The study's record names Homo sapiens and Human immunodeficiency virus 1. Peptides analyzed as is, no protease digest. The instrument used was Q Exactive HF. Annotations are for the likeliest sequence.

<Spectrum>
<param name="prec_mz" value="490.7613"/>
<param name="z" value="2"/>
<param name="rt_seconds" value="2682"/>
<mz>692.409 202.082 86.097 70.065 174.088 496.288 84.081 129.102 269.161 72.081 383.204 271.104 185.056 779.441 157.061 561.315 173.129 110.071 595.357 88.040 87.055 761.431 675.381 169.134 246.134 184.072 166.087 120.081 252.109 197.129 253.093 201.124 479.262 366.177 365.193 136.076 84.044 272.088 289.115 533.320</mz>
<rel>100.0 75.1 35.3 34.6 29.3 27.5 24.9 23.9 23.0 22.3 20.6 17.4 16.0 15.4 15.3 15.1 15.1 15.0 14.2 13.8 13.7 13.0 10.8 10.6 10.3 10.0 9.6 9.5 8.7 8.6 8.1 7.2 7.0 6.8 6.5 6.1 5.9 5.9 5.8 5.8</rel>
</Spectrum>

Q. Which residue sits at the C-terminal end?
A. That is leucine or isoleucine (L/I).

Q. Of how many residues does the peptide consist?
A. Residue count: 9.

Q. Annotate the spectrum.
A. y6 (692.41), b2 (202.08), imm(L/I) (86.10), imm(P) (70.07), a2 (174.09), y4 (496.29), y2 (269.16), imm(V) (72.08), y3 (383.20), b3-H2O (271.10), b2-NH3 (185.06), y7 (779.44), internal-PVINH (561.32), imm(H) (110.07), y5 (595.36), a1 (87.06), y7-H2O (761.43), y6-NH3 (675.38), internal-PV-CO (169.13), b2-H2O (184.07), internal-NH (252.11), internal-PV (197.13), y4-NH3 (479.26), y3-NH3 (366.18), y3-H2O (365.19), b3-NH3 (272.09), b3 (289.12)

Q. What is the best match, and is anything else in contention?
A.
1) NSSPVINHL [99%]

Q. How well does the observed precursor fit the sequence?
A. Calculation gives m/z 490.7616, hence an error of -0.7 ppm.

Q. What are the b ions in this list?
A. b2 and b3.

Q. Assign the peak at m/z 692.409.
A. That's y6 at m/z 692.409, in other words the last 6 residues (PVINHL), charge 1+.

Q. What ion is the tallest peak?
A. Assignment for m/z 692.409: y6, i.e. the last 6 residues (PVINHL), charge 1+.